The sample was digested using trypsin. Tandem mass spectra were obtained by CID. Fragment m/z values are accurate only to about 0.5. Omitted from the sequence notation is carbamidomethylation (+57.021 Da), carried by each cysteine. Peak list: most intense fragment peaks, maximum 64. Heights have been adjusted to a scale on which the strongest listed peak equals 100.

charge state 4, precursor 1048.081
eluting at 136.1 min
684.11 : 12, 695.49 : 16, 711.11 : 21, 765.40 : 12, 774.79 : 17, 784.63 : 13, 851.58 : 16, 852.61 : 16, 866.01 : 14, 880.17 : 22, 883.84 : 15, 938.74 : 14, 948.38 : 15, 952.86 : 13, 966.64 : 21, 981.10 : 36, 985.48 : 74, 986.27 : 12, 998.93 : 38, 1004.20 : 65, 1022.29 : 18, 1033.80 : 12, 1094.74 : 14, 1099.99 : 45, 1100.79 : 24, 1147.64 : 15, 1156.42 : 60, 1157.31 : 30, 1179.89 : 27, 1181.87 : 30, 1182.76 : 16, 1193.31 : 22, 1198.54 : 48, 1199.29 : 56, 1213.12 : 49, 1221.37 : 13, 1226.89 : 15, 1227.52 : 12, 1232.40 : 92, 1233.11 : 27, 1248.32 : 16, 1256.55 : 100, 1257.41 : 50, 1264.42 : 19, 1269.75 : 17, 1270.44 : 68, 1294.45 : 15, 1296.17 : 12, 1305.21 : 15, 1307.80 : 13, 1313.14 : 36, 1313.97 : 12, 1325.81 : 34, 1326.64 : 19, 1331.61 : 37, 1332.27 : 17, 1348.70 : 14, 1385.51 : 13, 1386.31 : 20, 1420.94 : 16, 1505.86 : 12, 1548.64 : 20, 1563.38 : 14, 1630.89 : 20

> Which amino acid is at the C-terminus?
It is lysine (K).

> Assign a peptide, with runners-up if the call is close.
VVAILTGNGLKDPDTAISLLDNPIKPLPNDKDSIIDYIK
Conf.: 0.99
Alternative assignments: none

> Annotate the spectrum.
711.11 -> y12++, 851.58 -> y7, 883.84 -> b18++, 938.74 -> b10, 966.64 -> y8, 1094.74 -> y9, 1099.99 -> y19++, 1156.42 -> y20++, 1181.87 -> b12, 1182.76 -> b12 13C, 1198.54 -> y33+++, 1213.12 -> y21++, 1232.40 -> y34+++, 1256.55 -> y22++ or b36+++, 1313.14 -> y23++, 1348.70 -> y24++ or b38+++, 1385.51 -> b27++, 1420.94 -> y12, 1548.64 -> b30++, 1630.89 -> y14

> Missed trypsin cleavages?
Cleavage did not occur after K11 and K31; the total is 2.